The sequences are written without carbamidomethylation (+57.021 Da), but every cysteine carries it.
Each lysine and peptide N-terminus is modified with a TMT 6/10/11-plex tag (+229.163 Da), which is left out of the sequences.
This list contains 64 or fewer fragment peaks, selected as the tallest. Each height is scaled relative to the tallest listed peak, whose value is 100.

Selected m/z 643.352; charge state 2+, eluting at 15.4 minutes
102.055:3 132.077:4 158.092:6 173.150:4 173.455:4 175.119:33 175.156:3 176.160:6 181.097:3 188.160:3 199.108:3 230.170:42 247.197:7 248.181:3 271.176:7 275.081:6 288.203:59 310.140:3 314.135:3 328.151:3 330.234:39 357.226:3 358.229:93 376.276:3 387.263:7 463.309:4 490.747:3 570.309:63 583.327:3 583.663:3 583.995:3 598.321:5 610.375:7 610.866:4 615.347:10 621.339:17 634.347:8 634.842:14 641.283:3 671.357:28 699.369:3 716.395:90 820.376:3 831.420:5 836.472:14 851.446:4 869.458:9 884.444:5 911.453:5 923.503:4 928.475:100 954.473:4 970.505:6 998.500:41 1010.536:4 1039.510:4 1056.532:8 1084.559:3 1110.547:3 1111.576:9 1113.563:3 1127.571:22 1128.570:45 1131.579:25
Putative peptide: QPDTPTELR
Confidence: firm, 99%
Modified residues: only the fixed ones | Calculated monoisotopic mass: 1284.6877 Da | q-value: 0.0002 | Source protein: Maleylacetoacetate isomerase (GSTZ1, O43708)
Labelled peaks: imm(E) 102.055; y(1)-NH3 158.092; y(1) 175.119; int. TP-H2O 181.097; int. TP 199.108; cleaved tag 230.170; y(2)-NH3 271.176; y(2) 288.203; int. PTE-H2O 310.140; int. PDT 314.135; int. PTE 328.151; a(1) 330.234; b(1) 358.229; b(3) 570.309; y(5)-NH3 598.321; y(5) 615.347; p-H2O^2 634.347; p-NH3^2 634.842; int. PDTPTE 641.283; b(4) 671.357; y(6)-NH3 699.369; y(6) 716.395; y(7) 831.420; b(6)-H2O 851.446; b(6) 869.458; y(8)-NH3 911.453; y(8) 928.475; a(7) 970.505; b(7) 998.500; b(8) 1111.576

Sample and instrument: Sample: Homo sapiens. Sample details: material: sperm from semen; clinical group: normal. The digest was prepared with trypsin. Spectra were acquired by HCD fragmentation; the instrument was Orbitrap Fusion.